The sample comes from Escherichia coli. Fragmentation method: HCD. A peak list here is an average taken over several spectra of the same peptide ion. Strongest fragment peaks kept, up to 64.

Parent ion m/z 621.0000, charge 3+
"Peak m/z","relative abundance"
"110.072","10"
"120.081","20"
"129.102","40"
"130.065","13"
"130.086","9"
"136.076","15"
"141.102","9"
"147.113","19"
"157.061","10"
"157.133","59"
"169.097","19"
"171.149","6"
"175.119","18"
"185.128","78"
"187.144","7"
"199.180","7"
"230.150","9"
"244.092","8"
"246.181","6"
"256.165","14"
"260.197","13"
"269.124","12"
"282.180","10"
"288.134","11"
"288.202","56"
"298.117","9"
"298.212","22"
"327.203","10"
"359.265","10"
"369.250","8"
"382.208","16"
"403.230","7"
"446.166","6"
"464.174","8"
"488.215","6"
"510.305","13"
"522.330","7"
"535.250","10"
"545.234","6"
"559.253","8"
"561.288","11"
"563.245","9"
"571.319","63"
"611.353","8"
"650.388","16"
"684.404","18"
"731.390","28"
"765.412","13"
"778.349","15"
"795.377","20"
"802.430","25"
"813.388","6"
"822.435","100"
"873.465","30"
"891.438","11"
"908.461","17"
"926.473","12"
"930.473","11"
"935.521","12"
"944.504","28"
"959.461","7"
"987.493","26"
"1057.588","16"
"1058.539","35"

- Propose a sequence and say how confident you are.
  EWTKPGNLIGN(+0.98)GAYVLK
Confidence: 99%
Other contenders: none

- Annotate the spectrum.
  822.435 (y8), 129.102 (y1-H2O), 795.377 (b7-H2O), 147.113 (y1), 908.461 (b8-H2O), 650.388 (y6), 382.208 (internal PGNL), 136.076 (imm. Y), 765.412 (y7), 260.197 (y2), 935.521 (y9), 926.473 (b8), 269.124 (internal PGN), 288.134 (a2), 327.203 (internal TKP), 359.265 (y3), 298.117 (b2-H2O), 130.086 (y1-NH3), 244.092 (internal N(+0.98)GA), 522.330 (y4), 813.388 (b7)

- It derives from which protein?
  Periplasmic murein peptide-binding protein MppA (mppA, P77348), residues 199 to 215.

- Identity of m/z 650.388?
  The signal at m/z 650.388 corresponds to y6, namely the last 6 residues (GAYVLK), charge 1+.

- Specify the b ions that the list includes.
  b7 and b8.

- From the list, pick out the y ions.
  y1, y2, y3, y4, y6, y7, y8 and y9.